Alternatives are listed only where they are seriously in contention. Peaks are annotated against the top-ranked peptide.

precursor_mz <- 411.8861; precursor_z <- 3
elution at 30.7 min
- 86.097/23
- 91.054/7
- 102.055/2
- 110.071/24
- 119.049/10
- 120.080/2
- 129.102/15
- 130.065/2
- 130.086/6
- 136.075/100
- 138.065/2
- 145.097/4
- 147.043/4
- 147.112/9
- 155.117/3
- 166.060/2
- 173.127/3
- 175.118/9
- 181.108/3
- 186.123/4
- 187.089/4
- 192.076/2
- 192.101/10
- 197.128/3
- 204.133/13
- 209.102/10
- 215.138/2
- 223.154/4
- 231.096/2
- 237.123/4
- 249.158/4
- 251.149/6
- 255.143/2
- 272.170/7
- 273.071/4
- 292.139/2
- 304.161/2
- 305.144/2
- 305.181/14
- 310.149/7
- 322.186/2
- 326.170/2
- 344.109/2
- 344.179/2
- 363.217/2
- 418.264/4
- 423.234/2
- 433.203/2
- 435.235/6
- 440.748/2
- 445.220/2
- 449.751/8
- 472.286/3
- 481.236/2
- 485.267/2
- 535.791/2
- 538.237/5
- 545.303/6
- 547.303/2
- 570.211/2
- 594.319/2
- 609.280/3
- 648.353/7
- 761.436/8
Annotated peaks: 147.112 -> y1 | 204.133 -> y2 | 305.181 -> y3 | 418.264 -> y4 | 547.303 -> y5 | 648.353 -> y6 | 761.436 -> y7 | 449.751 -> y8++ | 485.267 -> y9++ | 535.791 -> y10++ | 344.179 -> b6++ | 129.102 -> y1-H2O | 130.086 -> y1-NH3 | 186.123 -> y2-H2O | 440.748 -> y8-H2O++ | 237.123 -> a2 | 181.108 -> int AH-CO | 197.128 -> int LT-H2O | 209.102 -> int AH | 215.138 -> int LT | 223.154 -> int HL-CO | 231.096 -> int TE | 251.149 -> int HL | 292.139 -> int TAH-H2O | 310.149 -> int TAH | 322.186 -> int AHL | 423.234 -> int TAHL | 481.236 -> int HLTE | 86.097 -> immonium L/I | 102.055 -> immonium E | 110.071 -> immonium H | 136.075 -> immonium Y
Candidate peptides: {"YTAHLTEITGK": "99%"}
Formula: C55H88N14O18
Monoisotopic mass: 1232.6401 Da
Error: -2.9 ppm
Intensity explained: 72%
Bond coverage: 10 of 10
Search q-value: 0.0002
Source protein: Thiopurine S-methyltransferase (tpm, A0A0K2GB89)
Residues: 137-147
Organism: Nitrospira moscoviensis
Order taken from the database: none

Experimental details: Organism: Nitrospira moscoviensis. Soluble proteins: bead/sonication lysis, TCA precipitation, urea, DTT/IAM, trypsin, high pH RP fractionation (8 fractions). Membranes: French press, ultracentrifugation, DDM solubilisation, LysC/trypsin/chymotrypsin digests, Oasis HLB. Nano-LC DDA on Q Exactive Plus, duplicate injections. Experimental condition: run type: fraction series; strain: M-1; genome: NZ_CP011801.1; material: cells; medium: NOB mineral salts medium with nitrite; setting: membrane bioreactor, steady state; extract: soluble protein fraction, high pH reversed-phase fractionated; fraction: high pH fraction 3. Digestion of the proteins employed trypsin.